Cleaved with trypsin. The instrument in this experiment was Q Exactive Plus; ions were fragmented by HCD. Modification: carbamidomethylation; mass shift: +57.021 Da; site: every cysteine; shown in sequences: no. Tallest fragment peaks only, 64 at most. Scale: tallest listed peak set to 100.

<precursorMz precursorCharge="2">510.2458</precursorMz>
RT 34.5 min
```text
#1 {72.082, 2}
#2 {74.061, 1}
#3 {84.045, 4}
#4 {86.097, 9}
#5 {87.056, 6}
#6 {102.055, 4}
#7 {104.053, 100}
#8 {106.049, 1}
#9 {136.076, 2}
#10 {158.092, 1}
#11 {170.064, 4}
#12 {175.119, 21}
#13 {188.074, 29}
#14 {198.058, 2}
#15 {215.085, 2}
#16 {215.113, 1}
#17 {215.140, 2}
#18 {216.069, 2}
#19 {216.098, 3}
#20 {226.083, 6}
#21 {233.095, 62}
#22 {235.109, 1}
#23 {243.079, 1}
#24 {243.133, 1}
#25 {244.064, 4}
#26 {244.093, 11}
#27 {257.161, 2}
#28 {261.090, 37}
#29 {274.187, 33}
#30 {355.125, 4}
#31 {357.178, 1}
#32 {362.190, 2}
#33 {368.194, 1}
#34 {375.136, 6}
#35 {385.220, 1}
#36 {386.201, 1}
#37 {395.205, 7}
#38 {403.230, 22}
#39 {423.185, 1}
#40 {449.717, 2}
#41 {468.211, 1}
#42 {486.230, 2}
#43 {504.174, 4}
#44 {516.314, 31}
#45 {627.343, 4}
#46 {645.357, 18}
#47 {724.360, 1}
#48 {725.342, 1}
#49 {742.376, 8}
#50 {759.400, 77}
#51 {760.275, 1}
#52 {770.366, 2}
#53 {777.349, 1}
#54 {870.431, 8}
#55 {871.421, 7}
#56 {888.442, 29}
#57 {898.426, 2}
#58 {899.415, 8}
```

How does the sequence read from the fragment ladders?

At charge 2+, a precursor m/z of 510.2458 gives a neutral mass of 1018.477 Da.

Reading from the C-terminal end, the y series starts at water plus a proton (19.018):
y1 175.119: +156.101 = R
y2 274.187: +99.068 = V
y3 403.230: +129.043 = E
y4 516.314: +113.084 = L/I
y5 645.357: +129.043 = E
y6 759.400: +114.043 = N
y7 888.442: +129.042 = E
Last y -> MH+ (whole peptide): 131.04 = M

In the b series, reading runs from the N-terminus and begins at a proton (1.007):
b2 261.090: +260.083 = perhaps E + M (order unknown)
b3 375.136: +114.046 = N
b4 504.174: +129.038 = E

Result: MENEIEVR, 1018.475 Da (calculated). The masses do not tell L from I, so that choice is not read from the ladders.

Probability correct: 99%
Peak assignments: 104.053 (imm(M)), 759.400 (y6), 233.095 (a2), 261.090 (b2), 274.187 (y2), 516.314 (y4), 888.442 (y7), 403.230 (y3), 175.119 (y1), 645.357 (y5), 244.093 (internal EN), 86.097 (imm(L/I)), 742.376 (y6-17), 870.431 (y7-18), 871.421 (y7-17), 375.136 (b3), 87.056 (imm(N)), 226.083 (internal EN-18), 102.055 (imm(E)), 84.045 (imm(E-18)), 627.343 (y5-18), 504.174 (b4), 216.098 (internal EN-28), 257.161 (y2-17), 72.082 (imm(V)), 215.140 (internal EI-28), 158.092 (y1-17), 357.178 (internal NEI), 386.201 (y3-17), 243.079 (b2-18), 243.133 (internal EI), 385.220 (y3-18)